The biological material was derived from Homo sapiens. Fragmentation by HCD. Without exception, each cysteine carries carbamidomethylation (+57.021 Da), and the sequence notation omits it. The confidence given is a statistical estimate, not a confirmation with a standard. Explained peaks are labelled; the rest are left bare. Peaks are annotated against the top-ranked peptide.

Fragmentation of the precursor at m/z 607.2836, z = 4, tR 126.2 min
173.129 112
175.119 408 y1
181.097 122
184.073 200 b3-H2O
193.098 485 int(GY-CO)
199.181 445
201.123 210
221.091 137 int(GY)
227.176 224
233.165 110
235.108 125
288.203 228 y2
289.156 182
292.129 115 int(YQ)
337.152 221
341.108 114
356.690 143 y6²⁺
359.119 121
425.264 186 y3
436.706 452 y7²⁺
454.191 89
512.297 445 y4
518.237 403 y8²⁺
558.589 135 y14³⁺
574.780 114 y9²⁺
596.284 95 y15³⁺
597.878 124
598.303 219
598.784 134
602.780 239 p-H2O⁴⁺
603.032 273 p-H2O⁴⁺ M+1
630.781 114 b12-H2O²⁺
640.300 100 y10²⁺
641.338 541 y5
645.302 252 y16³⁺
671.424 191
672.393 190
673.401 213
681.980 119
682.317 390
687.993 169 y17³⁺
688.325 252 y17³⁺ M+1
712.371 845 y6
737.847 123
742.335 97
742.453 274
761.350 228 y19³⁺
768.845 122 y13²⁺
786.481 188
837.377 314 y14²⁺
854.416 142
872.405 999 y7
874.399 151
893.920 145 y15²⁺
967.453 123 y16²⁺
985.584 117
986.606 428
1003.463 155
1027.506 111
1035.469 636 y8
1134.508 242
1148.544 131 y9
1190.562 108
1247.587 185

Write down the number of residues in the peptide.
Length: 21 residues.

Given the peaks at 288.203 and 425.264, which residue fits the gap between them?
That is a gap of 137.061, so it matches histidine (H) (residue mass 137.059).

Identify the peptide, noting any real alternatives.
GSGYQFIHAADMLYCAESHIR 99%

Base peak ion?
The peak at m/z 872.405 belongs to y7, i.e. the last 7 residues (CAESHIR), charge 1+.

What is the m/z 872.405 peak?
The ion y7 gives the peak at m/z 872.405; it corresponds to the last 7 residues (CAESHIR), charge 1+.

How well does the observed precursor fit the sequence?
We calculate m/z 607.2809, so the error is +4.5 ppm.